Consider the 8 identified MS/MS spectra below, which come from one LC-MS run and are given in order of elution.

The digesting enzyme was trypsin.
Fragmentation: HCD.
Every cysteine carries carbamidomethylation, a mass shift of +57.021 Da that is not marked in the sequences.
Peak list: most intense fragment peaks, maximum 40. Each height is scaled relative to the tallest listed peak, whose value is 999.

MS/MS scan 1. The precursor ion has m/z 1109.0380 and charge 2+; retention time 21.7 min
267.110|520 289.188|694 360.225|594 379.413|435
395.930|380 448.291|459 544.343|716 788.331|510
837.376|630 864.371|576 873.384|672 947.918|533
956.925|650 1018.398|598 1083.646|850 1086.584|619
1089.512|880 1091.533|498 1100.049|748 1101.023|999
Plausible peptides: {"EHQEHNNELNSQNVALAAAK": "90%"}
Theoretical neutral mass: 2216.0570 Da | Bond coverage: 6 of 19 | Residues whose order the peaks leave open: E1-H2, Q3-E8, N10-V14, A15-L16, A18-K20
Ions assigned: 544.343: y6, 289.188: y3, 837.376: b14++, 1086.584: y11, 1018.398: b8, 360.225: y4, 864.371: b15-NH3++, 267.110: b2

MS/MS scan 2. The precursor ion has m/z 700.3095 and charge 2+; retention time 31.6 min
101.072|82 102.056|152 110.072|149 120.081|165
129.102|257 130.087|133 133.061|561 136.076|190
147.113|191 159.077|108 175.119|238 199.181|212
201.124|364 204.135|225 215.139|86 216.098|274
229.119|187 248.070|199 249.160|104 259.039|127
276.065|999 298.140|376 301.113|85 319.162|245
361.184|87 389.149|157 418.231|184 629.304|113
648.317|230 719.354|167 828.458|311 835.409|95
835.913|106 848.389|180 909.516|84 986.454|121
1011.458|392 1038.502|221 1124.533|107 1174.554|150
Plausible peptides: {"DCIYEATEVDGK": "99%"}
Theoretical neutral mass: 1398.5973 Da | Bond coverage: 9 of 11 | Residues whose order the peaks leave open: D1-C2, T7-E8
Ions assigned: 276.065: b2, 1011.458: y9, 201.124: internal-EV-CO, 129.102: y1-H2O, 319.162: y3, 648.317: y6, 204.135: y2, 248.070: a2, 147.113: y1, 136.076: Imm-Y, 229.119: internal-EV, 418.231: y4, 848.389: y8, 719.354: y7, 389.149: b3, 102.056: Imm-E, 130.087: y1-NH3, 1124.533: y10

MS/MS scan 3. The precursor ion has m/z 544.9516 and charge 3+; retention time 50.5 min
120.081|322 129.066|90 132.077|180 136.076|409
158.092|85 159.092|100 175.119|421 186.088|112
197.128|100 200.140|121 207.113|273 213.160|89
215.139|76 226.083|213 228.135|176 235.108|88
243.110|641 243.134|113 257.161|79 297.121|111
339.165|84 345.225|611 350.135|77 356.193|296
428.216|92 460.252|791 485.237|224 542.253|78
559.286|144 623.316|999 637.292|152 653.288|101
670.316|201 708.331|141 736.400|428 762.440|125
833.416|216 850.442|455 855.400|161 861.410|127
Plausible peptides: {"NQLEGQINLYDAVR": "99%"}
Theoretical neutral mass: 1631.8267 Da | Bond coverage: 11 of 13 | Residues whose order the peaks leave open: N1-Q2, A12-V13
Ions assigned: 623.316: y5, 460.252: y4, 243.110: b2, 345.225: y3, 850.442: y7, 736.400: y6, 175.119: y1, 136.076: Imm-Y, 356.193: b3, 485.237: b4, 833.416: y7-NH3, 226.083: b2-NH3, 670.316: b6, 228.135: internal-IN, 200.140: internal-IN-CO, 243.134: internal-LE, 186.088: internal-GQ, 653.288: b6-NH3, 428.216: internal-QLEG, 158.092: y1-NH3, 339.165: b3-NH3, 257.161: y2-NH3, 542.253: b5, 350.135: internal-YDA, 215.139: internal-LE-CO

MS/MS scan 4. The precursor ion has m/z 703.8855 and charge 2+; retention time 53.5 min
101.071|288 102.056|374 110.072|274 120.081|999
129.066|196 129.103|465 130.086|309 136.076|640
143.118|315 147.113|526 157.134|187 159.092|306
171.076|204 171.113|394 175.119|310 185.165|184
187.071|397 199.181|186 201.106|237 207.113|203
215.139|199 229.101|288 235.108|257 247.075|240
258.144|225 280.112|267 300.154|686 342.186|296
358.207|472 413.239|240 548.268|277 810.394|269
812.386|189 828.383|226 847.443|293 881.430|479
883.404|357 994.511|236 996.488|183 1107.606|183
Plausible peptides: {"EGLLLAYVGSEQK": "90%"}
Theoretical neutral mass: 1405.7453 Da | Bond coverage: 7 of 12 | Residues whose order the peaks leave open: E1-G2, Y7-V8, G9-Q12
Ions assigned: 300.154: b3, 136.076: Imm-Y, 147.113: y1, 881.430: y8, 129.103: y1-H2O, 187.071: b2, 102.056: a1, 130.086: y1-NH3, 101.071: Imm-Q, 548.268: y5, 810.394: y7, 413.239: b4, 994.511: y9, 258.144: y2-NH3, 1107.606: y10

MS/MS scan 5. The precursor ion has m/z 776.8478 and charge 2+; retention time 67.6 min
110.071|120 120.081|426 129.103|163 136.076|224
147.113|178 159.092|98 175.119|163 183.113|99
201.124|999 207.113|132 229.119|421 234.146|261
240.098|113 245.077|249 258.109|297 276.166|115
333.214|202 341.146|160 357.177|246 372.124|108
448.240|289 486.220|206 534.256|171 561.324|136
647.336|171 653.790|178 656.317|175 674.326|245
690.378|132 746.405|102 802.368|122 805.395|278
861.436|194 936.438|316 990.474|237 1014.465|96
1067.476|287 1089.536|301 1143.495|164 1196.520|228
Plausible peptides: {"DLQEMMDEIDVSK": "99%"}
Theoretical neutral mass: 1551.6797 Da | Bond coverage: 10 of 12 | Residues whose order the peaks leave open: D1-L2, D7-E8
Ions assigned: 201.124: a2, 229.119: b2, 936.438: y8, 258.109: internal-QE, 448.240: y4, 1067.476: y9, 805.395: y7, 234.146: y2, 245.077: internal-DE, 357.177: b3, 1196.520: y10, 486.220: b4, 333.214: y3, 147.113: y1, 653.790: y11-H2O++, 129.103: y1-H2O, 561.324: y5, 240.098: internal-QE-H2O
Probable second peptide in the scan: HPNLPDPGADEVVEDVIEETR, charge 3, m/z 777.71; its peaks: 175.119: y1, 276.166: y2, 534.256: y4, 647.336: y5, 674.326: b6, 746.405: y6, 861.436: y7, 990.474: y8, 1014.465: b10

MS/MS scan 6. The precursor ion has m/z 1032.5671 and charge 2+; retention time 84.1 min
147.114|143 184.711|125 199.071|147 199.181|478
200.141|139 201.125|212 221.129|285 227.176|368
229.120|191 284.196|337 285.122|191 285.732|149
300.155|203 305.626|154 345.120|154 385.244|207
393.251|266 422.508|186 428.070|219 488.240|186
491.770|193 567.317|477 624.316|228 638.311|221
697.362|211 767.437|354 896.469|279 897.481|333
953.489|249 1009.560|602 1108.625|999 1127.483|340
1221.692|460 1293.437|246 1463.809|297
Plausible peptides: {"LLGESTNQIVLESISSFVK": "99%"}
Theoretical neutral mass: 2063.1150 Da | Bond coverage: 11 of 18 | Residues whose order the peaks leave open: E4-T6, N7-Q8, S13-I14, F17-V18
Ions assigned: 1108.625: y10, 1009.560: y9, 199.181: a2, 567.317: y5, 1221.692: y11, 227.176: b2, 767.437: y7, 284.196: b3, 1463.809: y13, 896.469: y8, 393.251: y3, 201.125: internal-SI, 697.362: b7-H2O, 300.155: internal-LGE, 147.114: y1

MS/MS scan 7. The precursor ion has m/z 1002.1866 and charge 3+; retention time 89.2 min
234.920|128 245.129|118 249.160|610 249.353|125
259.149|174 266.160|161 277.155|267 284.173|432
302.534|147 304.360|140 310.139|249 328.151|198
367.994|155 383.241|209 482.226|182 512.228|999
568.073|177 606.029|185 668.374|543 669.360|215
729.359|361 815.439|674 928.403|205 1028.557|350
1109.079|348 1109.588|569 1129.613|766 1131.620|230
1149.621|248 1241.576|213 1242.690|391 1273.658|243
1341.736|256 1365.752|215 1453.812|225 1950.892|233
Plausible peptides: {"IYPSPTEPGTFGSVTEVLTNVFGVEVHK": "90%"}
Theoretical neutral mass: 3003.5230 Da | Bond coverage: 9 of 27 | Residues whose order the peaks leave open: I1-Y2, P3-E7, P8-V17, N20-V21, G23-E25, H27-K28
Ions assigned: 1129.613: y10, 815.439: y7, 249.160: a2, 1109.588: y21++ iso1, 668.374: y6, 284.173: y2, 1242.690: y11, 1028.557: y9, 1109.079: y21++, 277.155: b2, 310.139: internal-PTE-H2O, 383.241: y3, 328.151: internal-PTE, 482.226: internal-PTEPG, 259.149: b2-H2O, 266.160: y2-H2O

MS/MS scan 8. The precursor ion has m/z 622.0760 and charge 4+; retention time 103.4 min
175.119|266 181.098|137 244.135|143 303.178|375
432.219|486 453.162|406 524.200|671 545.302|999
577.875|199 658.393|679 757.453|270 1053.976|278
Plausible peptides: {"EPEDAYLSQLFHQVAVLLEQR": "90%"}
Theoretical neutral mass: 2484.2649 Da | Bond coverage: 6 of 20 | Residues whose order the peaks leave open: E1-A15
Ions assigned: 545.302: y4, 658.393: y5, 524.200: b5-H2O, 432.219: y3, 453.162: b4-H2O, 303.178: y2, 757.453: y6, 175.119: y1